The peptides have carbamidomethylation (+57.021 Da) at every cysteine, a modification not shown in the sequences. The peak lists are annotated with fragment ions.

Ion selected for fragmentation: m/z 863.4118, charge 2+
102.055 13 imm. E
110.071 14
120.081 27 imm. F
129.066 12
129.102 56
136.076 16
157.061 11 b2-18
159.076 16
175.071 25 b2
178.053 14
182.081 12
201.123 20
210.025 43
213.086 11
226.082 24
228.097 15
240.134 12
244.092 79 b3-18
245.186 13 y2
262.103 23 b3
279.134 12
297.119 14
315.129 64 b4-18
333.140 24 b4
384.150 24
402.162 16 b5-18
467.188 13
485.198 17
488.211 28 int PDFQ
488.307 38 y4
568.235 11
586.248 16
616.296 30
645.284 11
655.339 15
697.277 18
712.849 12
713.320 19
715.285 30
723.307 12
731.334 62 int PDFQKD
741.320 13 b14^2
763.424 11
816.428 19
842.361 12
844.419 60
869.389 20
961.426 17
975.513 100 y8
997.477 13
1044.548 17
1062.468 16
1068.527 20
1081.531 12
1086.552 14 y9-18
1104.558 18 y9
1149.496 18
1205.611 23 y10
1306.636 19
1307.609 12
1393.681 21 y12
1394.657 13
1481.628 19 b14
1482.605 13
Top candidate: SSSASTTEPDFQKDIL
Estimated probability: 0.99
Alternatives: none close
Mass error: -0.8 ppm
Matched intensity: 44%
Backbone bonds with an ion: 8 of 15
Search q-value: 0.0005
Taxon: Homo sapiens
Measured neutral mass: 1724.809 Da
Termini: one end was not made by the enzyme

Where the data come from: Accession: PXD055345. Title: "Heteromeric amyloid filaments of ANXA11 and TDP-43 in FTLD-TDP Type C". Species sampled: Homo sapiens. Recorded for this sample: material: prefrontal cortex, sarkosyl-insoluble filament extract; clinical group: FTLD-TDP type C; extract: sarkosyl-insoluble, chymotrypsin digest; fraction: 1. Peptides were generated by digestion with chymotrypsin. Mass spectrometer: Q Exactive Plus. Fragmentation method: HCD.